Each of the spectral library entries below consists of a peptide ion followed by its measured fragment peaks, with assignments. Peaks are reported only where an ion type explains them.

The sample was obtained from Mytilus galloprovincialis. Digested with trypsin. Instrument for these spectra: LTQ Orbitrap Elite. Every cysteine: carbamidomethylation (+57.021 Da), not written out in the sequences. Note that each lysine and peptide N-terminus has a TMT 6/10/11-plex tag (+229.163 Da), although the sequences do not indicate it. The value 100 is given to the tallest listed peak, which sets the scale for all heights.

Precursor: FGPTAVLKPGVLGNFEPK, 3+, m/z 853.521
120.081 : 5 (imm. F) | 230.172 : 100 (intact tag) | 254.152 : 5 (internal PGV) | 349.246 : 14 (a1) | 376.278 : 7 (y1) | 377.241 : 16 (b1) | 434.263 : 9 (b2) | 473.331 : 56 (y2)
602.372 : 5 (y3) | 632.363 : 7 (b4) | 675.408 : 7 (a5) | 703.401 : 25 (b5) | 802.472 : 21 (b6) | 915.557 : 18 (b7) | 920.510 : 9 (y6) | 1272.814 : 16 (b8)
1286.741 : 18 (y10)
Estimated confidence: almost certain

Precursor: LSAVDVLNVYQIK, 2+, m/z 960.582
136.075 : 8 (imm. Y) | 230.170 : 100 (intact tag) | 315.259 : 16 (a1) | 343.254 : 16 (b1) | 376.275 : 17 (y1) | 430.286 : 9 (b2) | 473.328 : 32 (a3) | 501.322 : 8 (b3)
600.392 : 8 (b4) | 715.418 : 37 (b5) | 1041.609 : 8 (b8)
Estimated confidence: almost certain

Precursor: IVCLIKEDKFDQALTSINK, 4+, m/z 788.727
120.081 : 12 (imm. F) | 230.171 : 100 (intact tag) | 315.261 : 14 (a1) | 343.256 : 30 (b1) | 376.277 : 11 (y1) | 490.323 : 32 (y2) | 603.405 : 12 (y3) | 690.437 : 26 (y4)
715.430 : 9 (b4) | 791.483 : 34 (y5) | 904.561 : 9 (y6) | 1086.629 : 11 (y8-17) | 1103.656 : 22 (y8)
Estimated confidence: almost certain

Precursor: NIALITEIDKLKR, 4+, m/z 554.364
175.120 : 21 (y1) | 230.172 : 42 (intact tag) | 344.216 : 48 (b1) | 429.305 : 27 (a2) | 457.300 : 68 (b2) | 528.337 : 100 (b3) | 613.428 : 8 (a4) | 641.422 : 60 (b4)
754.508 : 10 (b5) | 985.698 : 7 (y4-17) | 1002.726 : 46 (y4) | 1117.749 : 8 (y5) | 1230.838 : 21 (y6) | 1342.863 : 8 (y7-17) | 1359.879 : 13 (y7) | 1443.907 : 18 (y8-17)
1556.990 : 7 (y9-17) | 1574.015 : 27 (y9) | 1687.098 : 17 (y10) | 1758.139 : 16 (y11) | 2214.428 : 33 (precursor)
Estimated confidence: almost certain